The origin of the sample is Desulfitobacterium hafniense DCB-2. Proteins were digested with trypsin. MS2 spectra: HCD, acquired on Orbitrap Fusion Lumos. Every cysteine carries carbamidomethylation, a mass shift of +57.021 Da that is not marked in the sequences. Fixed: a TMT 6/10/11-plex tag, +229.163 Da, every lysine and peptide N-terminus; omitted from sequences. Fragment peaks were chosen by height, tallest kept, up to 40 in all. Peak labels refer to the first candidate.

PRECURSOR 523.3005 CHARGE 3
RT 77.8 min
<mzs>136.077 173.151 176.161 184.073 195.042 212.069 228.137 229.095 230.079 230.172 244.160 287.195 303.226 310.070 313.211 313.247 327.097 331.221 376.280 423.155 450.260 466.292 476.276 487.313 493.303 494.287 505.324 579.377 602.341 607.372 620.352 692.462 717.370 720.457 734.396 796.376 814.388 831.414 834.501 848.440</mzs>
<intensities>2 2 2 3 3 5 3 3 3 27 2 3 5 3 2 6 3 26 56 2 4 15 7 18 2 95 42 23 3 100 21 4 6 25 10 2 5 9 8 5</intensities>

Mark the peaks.
136.08 -> immonium Y, 228.14 -> internal LN, 229.10 -> internal NN, 230.08 -> internal ND, 230.17 -> whole tag, 244.16 -> y2-H2O++, 303.23 -> a1, 331.22 -> b1, 376.28 -> y1, 466.29 -> a2, 476.28 -> b2-H2O, 487.31 -> y2-H2O, 494.29 -> b2, 505.32 -> y2, 579.38 -> a3, 602.34 -> y3-H2O, 607.37 -> b3, 620.35 -> y3, 692.46 -> a4, 717.37 -> y4-NH3, 720.46 -> b4, 734.40 -> y4, 831.41 -> y5-NH3, 834.50 -> b5, 848.44 -> y5

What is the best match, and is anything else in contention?
  TYLLNNDEK, near certain, 99%